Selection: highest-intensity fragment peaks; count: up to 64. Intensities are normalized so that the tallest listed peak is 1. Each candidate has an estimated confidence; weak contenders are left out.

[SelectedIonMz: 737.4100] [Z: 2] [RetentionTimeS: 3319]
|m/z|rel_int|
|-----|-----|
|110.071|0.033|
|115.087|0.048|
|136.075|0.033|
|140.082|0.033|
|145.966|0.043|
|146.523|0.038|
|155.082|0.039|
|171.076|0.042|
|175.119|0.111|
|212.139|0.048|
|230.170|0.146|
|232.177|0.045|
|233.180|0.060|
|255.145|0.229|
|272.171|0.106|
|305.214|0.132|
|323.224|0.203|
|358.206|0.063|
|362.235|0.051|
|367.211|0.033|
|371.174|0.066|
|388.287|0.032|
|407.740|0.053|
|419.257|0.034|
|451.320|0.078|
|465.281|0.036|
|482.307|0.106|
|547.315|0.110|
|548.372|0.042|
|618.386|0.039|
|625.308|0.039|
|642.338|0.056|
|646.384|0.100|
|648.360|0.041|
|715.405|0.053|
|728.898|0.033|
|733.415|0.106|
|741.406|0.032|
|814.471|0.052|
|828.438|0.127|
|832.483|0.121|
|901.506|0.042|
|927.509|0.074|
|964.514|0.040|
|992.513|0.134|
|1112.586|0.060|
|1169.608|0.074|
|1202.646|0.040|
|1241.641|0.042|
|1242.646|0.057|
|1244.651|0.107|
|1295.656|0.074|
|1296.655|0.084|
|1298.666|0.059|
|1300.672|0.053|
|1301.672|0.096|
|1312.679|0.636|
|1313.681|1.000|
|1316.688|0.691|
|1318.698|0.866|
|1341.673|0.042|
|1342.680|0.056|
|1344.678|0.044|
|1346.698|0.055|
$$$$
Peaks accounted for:
mz,ion
175.119,y1
272.171,y2
482.307,y4
642.338,y5
741.406,y6
828.438,y7
927.509,y8
1112.586,y10
362.235,b1
419.257,b2
547.315,b3
646.384,b4
733.415,b5
832.483,b6
992.513,b7
1202.646,b9
255.145,y2-NH3
465.281,y4-NH3
625.308,y5-NH3
715.405,b5-H2O
814.471,b6-H2O
618.386,a4
964.514,a7
728.898,prec-NH3++
371.174,int C[Carbamidomethyl]PL
305.214,whole tag
Proposed peptide: [TMTpro]-GGQVSVC[Carbamidomethyl]PLPR
Confidence: confident
Mass error: -2.7 ppm
Bonds covered: 9 of 10
Order not fixed by the main ion series: P8-L9

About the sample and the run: Sample organism: Homo sapiens. Enzyme: trypsin. Acquired on Orbitrap Exploris 480 with HCD.